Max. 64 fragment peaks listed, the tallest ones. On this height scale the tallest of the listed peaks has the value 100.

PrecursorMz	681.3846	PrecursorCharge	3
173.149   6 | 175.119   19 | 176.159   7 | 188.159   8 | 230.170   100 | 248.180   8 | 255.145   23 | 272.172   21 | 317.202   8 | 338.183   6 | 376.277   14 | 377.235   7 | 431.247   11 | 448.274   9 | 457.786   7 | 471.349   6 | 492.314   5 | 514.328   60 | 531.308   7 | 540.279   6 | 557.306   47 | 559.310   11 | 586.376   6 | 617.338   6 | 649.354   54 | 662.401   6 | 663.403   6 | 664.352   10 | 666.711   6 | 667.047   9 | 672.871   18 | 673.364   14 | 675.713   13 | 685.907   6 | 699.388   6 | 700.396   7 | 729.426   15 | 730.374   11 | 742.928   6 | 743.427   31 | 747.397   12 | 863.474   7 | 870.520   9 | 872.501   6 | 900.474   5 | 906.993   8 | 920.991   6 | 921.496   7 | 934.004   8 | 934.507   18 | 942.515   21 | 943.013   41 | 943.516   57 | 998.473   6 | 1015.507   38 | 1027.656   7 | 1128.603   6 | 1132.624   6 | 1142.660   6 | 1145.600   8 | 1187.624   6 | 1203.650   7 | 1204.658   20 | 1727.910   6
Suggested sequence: (+229.16)-SNQNGK(+42.01)DLK(+229.16)PSTPR
Assignment confidence: strong
Modified residues: a TMT 6/10/11-plex tag on the N-terminus, acetylation on K6 and a TMT 6/10/11-plex tag on K9 | Formula: C81[13C]8H150N24[15N]2O28 | Calculated monoisotopic mass: 2041.1322 Da | Precursor mass error: -0.1 ppm | Cleavages seen: 10 of 13 | From protein: Nucleophosmin (Npm1, Q61937) | Protein positions: 206-219 | Taxon: Mus musculus
Ions assigned:
cleaved tag 230.170
y7++ 514.328
y5 557.306
b7 1015.507
b9++ 743.427
y2-NH3 255.145
y2 272.172
y1 175.119
b13++ 934.507
precursor-NH3+++ 675.713
b2 431.247
b5 730.374
b3 559.310
b1 317.202
y13++ 863.474
y7 1027.656
y6++ 457.786
a3 531.308
b7-NH3 998.473
y5-NH3 540.279
b8 1128.603
internal DLK(+229.16) 586.376
y8 1142.660
b6 900.474

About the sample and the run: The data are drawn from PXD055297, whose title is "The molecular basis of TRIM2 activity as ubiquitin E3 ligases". The study's record names Homo sapiens and Mus musculus. Sample conditions: method: TMT isobaric labelling, high pH reversed-phase fractionation, nanoLC-MS/MS DDA; fraction: fraction 10. enzyme=trypsin. Tandem mass spectra were obtained by HCD.